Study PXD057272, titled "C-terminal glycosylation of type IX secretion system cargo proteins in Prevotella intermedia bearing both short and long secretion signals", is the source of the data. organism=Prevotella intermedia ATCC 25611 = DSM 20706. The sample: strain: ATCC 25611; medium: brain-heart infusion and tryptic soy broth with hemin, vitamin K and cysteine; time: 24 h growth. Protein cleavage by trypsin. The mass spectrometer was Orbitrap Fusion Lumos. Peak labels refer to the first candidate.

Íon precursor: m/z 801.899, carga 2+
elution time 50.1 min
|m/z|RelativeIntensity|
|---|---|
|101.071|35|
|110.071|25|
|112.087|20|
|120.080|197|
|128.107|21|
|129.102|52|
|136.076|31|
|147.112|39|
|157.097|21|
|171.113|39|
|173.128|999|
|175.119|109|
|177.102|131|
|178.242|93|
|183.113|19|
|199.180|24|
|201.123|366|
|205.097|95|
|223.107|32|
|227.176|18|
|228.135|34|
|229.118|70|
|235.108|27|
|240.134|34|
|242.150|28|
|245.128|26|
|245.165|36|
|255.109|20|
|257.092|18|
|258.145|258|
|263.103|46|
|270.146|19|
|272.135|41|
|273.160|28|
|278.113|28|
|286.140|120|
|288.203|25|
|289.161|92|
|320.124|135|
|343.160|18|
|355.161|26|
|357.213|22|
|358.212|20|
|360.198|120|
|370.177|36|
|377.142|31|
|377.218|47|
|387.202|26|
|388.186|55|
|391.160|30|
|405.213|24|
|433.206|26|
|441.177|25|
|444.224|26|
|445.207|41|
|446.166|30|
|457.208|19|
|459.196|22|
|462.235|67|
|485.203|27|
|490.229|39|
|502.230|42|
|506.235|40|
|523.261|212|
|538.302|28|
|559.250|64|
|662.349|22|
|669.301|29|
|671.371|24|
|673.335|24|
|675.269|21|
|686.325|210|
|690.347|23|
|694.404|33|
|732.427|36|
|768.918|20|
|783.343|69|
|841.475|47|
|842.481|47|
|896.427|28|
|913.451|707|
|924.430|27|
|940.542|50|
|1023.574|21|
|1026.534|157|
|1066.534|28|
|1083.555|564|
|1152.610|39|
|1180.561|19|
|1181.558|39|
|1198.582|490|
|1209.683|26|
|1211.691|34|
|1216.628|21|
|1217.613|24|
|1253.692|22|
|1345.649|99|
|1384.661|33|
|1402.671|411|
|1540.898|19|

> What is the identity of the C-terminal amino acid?
Residue: arginine (R).

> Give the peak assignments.
immonium R-NH3 = 112.087, immonium F = 120.080, immonium Y = 136.076, internal IG = 171.113, a_2 = 173.128, y_1 = 175.119, internal GF-CO = 177.102, b_2-H2O = 183.113, internal LL-CO = 199.180, b_2 = 201.123, internal GF = 205.097, internal LL = 227.176, internal LN = 228.135, internal YA = 235.108, b_3-H2O = 240.134, b_3 = 258.145, y_2-NH3 = 272.135, internal NY = 278.113, internal DGL = 286.140, y_2 = 289.161, internal GFD = 320.124, y_3 = 360.198, internal GFDG = 377.142, a_4 = 377.218, b_4-H2O = 387.202, b_4 = 405.213, internal IGFD = 433.206, internal NYY = 441.177, b_5-H2O = 502.230, y_4-NH3 = 506.235, y_4 = 523.261, b_6-H2O = 559.250, a_7 = 662.349, y_5-NH3 = 669.301, y_11 2+ = 673.335, y_5 = 686.325, b_7 = 690.347, y_6-NH3 = 783.343, y_7-NH3 = 896.427, y_7 = 913.451, y_8 = 1026.534, y_9-NH3 = 1066.534, y_9 = 1083.555, y_10-NH3 = 1181.558, y_10 = 1198.582, y_11 = 1345.649, y_12-H2O = 1384.661, y_12 = 1402.671

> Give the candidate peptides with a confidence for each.
SIGFDGLLNYYANR
Chance of being right: 99%
Probably mixed in: FDQPATVGITYFLK, charge 2, m/z 800.42; its peaks: y_1 = 147.112, b_2 = 263.103, b_3 = 391.160, y_5 = 671.371, y_7 = 841.475, y_8 = 940.542, y_11 = 1209.683